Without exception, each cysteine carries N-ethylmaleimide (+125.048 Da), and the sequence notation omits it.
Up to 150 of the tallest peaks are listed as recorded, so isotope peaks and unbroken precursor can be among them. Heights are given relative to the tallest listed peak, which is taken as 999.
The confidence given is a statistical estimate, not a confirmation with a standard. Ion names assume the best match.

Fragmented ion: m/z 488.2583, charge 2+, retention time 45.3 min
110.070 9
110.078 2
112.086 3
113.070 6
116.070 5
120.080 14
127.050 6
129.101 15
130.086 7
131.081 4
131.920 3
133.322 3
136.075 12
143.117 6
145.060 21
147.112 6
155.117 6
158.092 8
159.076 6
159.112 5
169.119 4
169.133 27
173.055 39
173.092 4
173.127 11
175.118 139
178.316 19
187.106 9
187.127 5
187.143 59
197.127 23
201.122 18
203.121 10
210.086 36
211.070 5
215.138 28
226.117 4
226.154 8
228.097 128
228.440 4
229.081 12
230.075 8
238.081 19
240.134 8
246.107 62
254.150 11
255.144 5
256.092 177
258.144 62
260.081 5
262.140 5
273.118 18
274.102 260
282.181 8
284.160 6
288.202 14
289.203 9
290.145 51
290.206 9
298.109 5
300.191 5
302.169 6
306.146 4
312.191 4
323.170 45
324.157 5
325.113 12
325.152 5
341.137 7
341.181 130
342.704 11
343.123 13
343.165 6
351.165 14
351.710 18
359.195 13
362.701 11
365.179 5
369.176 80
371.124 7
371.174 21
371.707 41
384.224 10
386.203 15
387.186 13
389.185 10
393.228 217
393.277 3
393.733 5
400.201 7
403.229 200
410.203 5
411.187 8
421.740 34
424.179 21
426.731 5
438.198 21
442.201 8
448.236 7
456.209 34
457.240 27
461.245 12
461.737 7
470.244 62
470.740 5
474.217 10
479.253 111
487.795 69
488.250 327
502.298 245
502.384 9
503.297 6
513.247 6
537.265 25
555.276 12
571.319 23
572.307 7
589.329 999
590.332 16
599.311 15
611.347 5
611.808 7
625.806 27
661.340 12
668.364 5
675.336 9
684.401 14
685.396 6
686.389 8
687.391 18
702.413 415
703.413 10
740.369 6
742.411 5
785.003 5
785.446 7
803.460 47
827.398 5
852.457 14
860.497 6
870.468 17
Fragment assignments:
ion	m/z
y1 +R	175.118
y2 +D	290.145
y3 +I	403.229
y4 +V	502.298
y5 +S	589.329
y6 +L	702.413
y6 2+	351.710
y7 +T	803.460
b2 +DG	173.055
b3 +T	274.102
b4 +L	387.186
b5 +S	474.217
y1-NH3	158.092
y2-NH3	273.118
y3-NH3	386.203
y5-H2O	571.319
y5-NH3	572.307
y6-H2O	684.401
y6-H2O 2+	342.704
y7-H2O	785.446
y7-H2O 2+	393.228
y8-H2O 2+	421.740
b3-H2O	256.092
b4-H2O	369.176
b5-H2O	456.209
b6-H2O	555.276
b7-H2O	668.364
a2	145.060
a3	246.107
parent-H2O 2+	479.253
internal GT-CO	131.081
internal GT	159.076
internal SV-CO	159.112
internal LS-CO	173.127
internal SV	187.106
internal TL-CO	187.143
internal TL-H2O	197.127
internal LS	201.122
internal TL	215.138
internal LSV-H2O	282.181
internal TLS-H2O	284.160
internal LSV	300.191
internal TLS	302.169
immonium R-NH3	112.086
y7-H2O 2+ iso1	393.733
y4 iso1	503.297
y5 iso1	590.332
y6 iso1	703.413
Possible identities:
#1 DGTLSVIDR, firm, 99%
Modifications: none; Precursor error: -1.3 ppm; Intensity explained: 68%; Measured neutral mass: 974.502 Da

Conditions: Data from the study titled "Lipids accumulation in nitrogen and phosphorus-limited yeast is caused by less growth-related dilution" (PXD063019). Organisms in this study: Yarrowia lipolytica and Rhodotorula toruloides. Experimental condition: strain: IFO0880; material: cells; method: label-free data-dependent acquisition, Orbitrap Fusion Lumos. Digestion protease: trypsin. Tandem mass spectra were obtained by HCD.